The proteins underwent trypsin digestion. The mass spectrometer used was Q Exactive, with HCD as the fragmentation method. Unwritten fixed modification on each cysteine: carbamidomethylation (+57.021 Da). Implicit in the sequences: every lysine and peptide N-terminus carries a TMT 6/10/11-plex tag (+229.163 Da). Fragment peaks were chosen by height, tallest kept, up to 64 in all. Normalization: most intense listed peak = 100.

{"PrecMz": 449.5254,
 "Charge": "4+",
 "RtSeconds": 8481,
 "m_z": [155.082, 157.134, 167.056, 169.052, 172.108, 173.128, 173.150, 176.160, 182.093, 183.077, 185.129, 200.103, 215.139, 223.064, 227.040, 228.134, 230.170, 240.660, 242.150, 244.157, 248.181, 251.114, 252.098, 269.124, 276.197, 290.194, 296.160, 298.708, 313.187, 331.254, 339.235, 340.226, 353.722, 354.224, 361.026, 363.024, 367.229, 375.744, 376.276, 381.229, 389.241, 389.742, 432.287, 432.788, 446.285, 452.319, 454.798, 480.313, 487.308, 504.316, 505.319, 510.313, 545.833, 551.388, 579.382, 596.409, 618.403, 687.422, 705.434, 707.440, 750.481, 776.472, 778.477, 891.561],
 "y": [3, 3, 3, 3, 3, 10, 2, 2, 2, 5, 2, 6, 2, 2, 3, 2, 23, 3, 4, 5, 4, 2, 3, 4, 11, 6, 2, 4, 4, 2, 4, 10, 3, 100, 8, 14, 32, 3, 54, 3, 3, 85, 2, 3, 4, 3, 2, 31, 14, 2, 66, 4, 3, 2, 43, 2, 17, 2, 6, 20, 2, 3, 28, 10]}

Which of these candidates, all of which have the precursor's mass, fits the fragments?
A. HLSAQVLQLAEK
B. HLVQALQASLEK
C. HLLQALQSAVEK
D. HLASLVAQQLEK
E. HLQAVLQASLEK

The answer is B, HLVQALQASLEK. Matched b and y ions by option: 5 for A, 18 for B, 5 for C, 6 for D and 14 for E.

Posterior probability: 0.99
Fragment assignments: 157.13 (int(AL-CO)); 172.11 (int(QA-CO)); 185.13 (int(AL)); 200.10 (int(QA)); 228.13 (int(VQ)); 230.17 (cleaved tag); 240.66 (b2++); 242.15 (int(LQ)); 244.16 (y2-H2O++); 290.19 (b3++); 313.19 (int(QAL)); 339.24 (a1); 354.22 (b4++); 367.23 (b1); 376.28 (y1); 381.23 (b5-NH3++); 389.74 (b5++); 446.29 (b6++); 452.32 (a2); 480.31 (b2); 487.31 (y2-H2O); 505.32 (y2); 510.31 (b7++); 545.83 (b8++); 551.39 (a3); 579.38 (b3); 618.40 (y3); 687.42 (y4-H2O); 705.43 (y4); 707.44 (b4); 750.48 (a5); 776.47 (y5); 778.48 (b5); 891.56 (b6)